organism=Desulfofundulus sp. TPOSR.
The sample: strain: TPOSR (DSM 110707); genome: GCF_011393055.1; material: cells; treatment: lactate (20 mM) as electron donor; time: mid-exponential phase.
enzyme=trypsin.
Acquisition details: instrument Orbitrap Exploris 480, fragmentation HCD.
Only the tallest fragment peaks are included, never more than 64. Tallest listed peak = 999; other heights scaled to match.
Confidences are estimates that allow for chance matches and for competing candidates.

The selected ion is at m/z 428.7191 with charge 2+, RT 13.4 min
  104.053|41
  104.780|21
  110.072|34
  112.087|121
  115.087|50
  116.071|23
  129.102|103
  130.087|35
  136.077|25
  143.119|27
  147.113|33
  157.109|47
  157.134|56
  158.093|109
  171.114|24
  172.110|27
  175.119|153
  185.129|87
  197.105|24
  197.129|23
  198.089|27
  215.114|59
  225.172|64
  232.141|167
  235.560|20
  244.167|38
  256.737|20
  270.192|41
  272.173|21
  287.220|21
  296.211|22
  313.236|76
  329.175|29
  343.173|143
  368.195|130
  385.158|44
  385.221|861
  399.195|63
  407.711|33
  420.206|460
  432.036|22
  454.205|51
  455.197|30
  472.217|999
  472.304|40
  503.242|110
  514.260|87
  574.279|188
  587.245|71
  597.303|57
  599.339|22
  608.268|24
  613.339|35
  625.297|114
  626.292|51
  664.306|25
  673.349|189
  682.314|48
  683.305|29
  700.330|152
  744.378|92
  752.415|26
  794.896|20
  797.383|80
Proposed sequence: RLDEE(-18.01)GR (fair, 80%); alternatively RIDEE(-18.01)GR (speculative, 10%)
Leucine and isoleucine cannot be told apart here.
Identified fragments (first sequence): {"immonium R-17": 112.087, "y1-18": 157.109, "y1-17": 158.093, "y1": 175.119, "y2-17": 215.114, "y2": 232.141, "b2": 270.192, "y3": 343.173, "b3-17": 368.195, "b3": 385.221, "prec-17^2+": 420.206, "y4-18": 454.205, "y4": 472.217, "b4": 514.260, "y5": 587.245, "a5": 597.303, "b5-17": 608.268, "b5": 625.297, "b6-18": 664.306, "b6": 682.314, "y6-17": 683.305, "y6": 700.330}